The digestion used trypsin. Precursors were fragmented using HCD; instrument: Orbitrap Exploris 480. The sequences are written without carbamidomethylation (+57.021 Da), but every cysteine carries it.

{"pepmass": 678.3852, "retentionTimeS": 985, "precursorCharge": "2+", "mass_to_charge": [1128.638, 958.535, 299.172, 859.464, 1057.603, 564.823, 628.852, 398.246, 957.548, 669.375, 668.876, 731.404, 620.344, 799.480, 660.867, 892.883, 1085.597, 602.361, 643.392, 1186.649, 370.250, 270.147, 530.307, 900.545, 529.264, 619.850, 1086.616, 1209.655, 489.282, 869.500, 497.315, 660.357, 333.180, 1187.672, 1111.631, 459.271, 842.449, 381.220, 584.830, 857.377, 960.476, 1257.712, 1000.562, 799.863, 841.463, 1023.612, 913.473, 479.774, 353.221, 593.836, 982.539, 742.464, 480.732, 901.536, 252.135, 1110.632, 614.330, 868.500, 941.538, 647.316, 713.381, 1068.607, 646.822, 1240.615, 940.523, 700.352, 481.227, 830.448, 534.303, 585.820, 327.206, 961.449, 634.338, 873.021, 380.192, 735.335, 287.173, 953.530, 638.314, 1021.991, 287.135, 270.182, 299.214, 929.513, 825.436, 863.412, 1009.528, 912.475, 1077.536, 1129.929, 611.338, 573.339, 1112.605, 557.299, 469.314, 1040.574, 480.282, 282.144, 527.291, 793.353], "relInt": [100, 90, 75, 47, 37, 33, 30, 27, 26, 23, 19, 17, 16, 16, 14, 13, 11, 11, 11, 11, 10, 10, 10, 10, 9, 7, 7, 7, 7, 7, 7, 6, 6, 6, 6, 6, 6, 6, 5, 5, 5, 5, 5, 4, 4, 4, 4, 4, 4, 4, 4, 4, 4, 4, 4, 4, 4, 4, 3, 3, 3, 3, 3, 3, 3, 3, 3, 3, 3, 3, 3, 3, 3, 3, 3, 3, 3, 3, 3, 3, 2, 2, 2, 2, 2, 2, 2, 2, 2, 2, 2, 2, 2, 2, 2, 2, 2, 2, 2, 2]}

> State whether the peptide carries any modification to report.
No, none.

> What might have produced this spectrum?
VQAVVQELRGEK (confidence 99%)

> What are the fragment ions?
270.182 -> int. AVV; 282.144 -> b3-NH3; 299.172 -> b3; 333.180 -> y3; 381.220 -> b4-NH3; 398.246 -> b4; 469.314 -> a5; 479.774 -> y8(2+); 480.282 -> b5-NH3; 489.282 -> y4; 497.315 -> b5; 527.291 -> int. QELR; 564.823 -> y10(2+); 602.361 -> y5; 619.850 -> y11-H2O(2+); 620.344 -> y11-NH3(2+); 628.852 -> y11(2+); 669.375 -> precursor-H2O(2+); 731.404 -> y6; 841.463 -> y7-H2O; 842.449 -> y7-NH3; 859.464 -> y7; 940.523 -> y8-H2O; 958.535 -> y8; 1023.612 -> b9; 1040.574 -> y9-NH3; 1057.603 -> y9; 1110.632 -> y10-H2O; 1111.631 -> y10-NH3; 1128.638 -> y10; 1209.655 -> b11

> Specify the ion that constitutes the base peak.
What appears at m/z 1128.638 is y10, namely the last 10 residues (AVVQELRGEK), charge 1+.

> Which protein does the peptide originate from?
Transcription termination/antitermination protein NusA (nusA, Q1DAM8), residues 293 to 304.

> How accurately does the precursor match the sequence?
The computed m/z is 678.3857; the error is therefore -0.7 ppm.

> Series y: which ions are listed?
y3, y4, y5, y6, y7, y8, y9, y10 and y11.